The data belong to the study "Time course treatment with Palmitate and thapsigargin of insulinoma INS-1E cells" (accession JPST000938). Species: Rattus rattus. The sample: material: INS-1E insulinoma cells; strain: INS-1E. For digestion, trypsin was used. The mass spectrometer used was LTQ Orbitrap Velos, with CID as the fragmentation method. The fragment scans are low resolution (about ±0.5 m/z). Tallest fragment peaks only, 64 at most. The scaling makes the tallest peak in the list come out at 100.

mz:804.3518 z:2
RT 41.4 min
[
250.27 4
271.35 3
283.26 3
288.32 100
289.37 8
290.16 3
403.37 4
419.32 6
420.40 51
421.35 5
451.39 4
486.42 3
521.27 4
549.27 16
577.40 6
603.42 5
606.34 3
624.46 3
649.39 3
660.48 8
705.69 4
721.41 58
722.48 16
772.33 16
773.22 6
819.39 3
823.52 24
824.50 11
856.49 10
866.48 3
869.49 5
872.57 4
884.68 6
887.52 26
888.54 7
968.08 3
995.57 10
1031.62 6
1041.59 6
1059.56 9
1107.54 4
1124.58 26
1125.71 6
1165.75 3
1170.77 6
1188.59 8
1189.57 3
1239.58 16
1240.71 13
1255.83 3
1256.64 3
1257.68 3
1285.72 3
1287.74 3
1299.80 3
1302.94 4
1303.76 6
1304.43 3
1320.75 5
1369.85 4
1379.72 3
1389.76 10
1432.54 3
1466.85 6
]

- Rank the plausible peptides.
  1. [+304.2054]-DEGDYM[+15.9949]C[+57.0215]ELR	99%

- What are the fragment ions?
  288.32 y2 +LR; 577.40 y4 +C[+57.0215]E; 887.52 y6 +YM[+15.9949]; 1059.56 y8 +GD; 1188.59 y9 +E; 420.40 b1 +[+304.2054]-D; 549.27 b2 +E; 606.34 b3 +G; 721.41 b4 +D; 1031.62 b6 +YM[+15.9949]; 1320.75 b8 +C[+57.0215]E; 271.35 y2-NH3; 869.49 y6-H2O; 1041.59 y8-H2O; 866.48 b5-H2O; 856.49 a5; 421.35 b1+i; 722.48 b4+i; 888.54 y6+i; 1189.57 y9+i

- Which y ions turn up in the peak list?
  y2, y4, y6, y8 and y9.

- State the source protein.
  Thy-1 membrane glycoprotein (Thy1, P01830, Rattus norvegicus), residues 98 to 107.